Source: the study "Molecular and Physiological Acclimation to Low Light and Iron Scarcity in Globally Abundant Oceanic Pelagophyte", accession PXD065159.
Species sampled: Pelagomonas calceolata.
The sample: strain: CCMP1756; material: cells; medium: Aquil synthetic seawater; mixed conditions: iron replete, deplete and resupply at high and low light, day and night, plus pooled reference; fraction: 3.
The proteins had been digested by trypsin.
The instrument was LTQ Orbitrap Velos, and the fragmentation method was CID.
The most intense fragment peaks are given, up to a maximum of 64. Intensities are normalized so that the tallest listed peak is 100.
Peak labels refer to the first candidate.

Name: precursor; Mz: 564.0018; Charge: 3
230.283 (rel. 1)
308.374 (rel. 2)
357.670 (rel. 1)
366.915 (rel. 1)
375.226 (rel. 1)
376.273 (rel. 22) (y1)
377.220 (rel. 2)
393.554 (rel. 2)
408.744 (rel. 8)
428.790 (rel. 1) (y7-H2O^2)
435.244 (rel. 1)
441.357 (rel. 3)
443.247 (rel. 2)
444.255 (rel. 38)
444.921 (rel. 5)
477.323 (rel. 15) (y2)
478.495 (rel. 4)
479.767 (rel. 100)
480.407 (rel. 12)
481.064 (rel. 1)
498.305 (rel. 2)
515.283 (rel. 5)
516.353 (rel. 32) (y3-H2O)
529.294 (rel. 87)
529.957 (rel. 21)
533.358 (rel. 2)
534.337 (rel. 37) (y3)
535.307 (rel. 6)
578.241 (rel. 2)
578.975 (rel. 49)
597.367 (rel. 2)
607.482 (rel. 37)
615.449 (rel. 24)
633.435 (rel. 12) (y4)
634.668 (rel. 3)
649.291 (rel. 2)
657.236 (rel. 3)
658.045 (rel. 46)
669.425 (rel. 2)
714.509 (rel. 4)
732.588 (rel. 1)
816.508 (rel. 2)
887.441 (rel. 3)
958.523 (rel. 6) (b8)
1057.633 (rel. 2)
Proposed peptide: (tmt)-AAEPAFAAVVGTK(tmt) (confidence 90%)
Chemical formula: C72[13C]8H130N16[15N]2O21
Calculated monoisotopic mass: 1688.9867 Da
Precursor mass error: -1.9 ppm
Explained intensity: 21%
Cleavages seen: 5 of 12
Order not fixed by the main ion series: A1-A8